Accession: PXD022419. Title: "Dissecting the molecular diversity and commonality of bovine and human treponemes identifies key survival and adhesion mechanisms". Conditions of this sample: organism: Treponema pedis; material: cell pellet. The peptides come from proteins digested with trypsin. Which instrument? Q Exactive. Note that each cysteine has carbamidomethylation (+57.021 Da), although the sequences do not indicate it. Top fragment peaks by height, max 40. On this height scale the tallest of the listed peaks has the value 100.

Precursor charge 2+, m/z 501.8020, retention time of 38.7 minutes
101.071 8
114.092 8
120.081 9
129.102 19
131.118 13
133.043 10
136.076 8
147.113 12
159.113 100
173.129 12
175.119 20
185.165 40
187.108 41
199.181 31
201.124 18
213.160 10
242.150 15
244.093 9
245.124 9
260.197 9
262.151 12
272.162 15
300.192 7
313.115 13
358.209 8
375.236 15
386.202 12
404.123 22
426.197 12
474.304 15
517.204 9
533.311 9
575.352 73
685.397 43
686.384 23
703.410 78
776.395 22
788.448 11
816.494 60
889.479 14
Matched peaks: 175.119 y1; 262.151 y2; 375.236 y3; 474.304 y4; 575.352 y5; 703.410 y6; 816.494 y7; 187.108 b2; 300.192 b3; 245.124 y2-NH3; 358.209 y3-NH3; 685.397 y6-H2O; 686.384 y6-NH3; 159.113 a2; 173.129 TV-CO internal; 185.165 VI-CO internal; 201.124 TV internal; 213.160 VI internal; 242.150 IQ internal; 101.071 immonium Q
Peptide: SVIQTVISR (prob. 99%)
Formula: C43H79N13O14; Monoisotopic mass: 1001.5869 Da; Cleavages seen: 7 of 8; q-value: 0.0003; Source protein: DUF2179 domain-containing protein (TPE_0239, S5ZRR8); Neutral mass: 1001.589 Da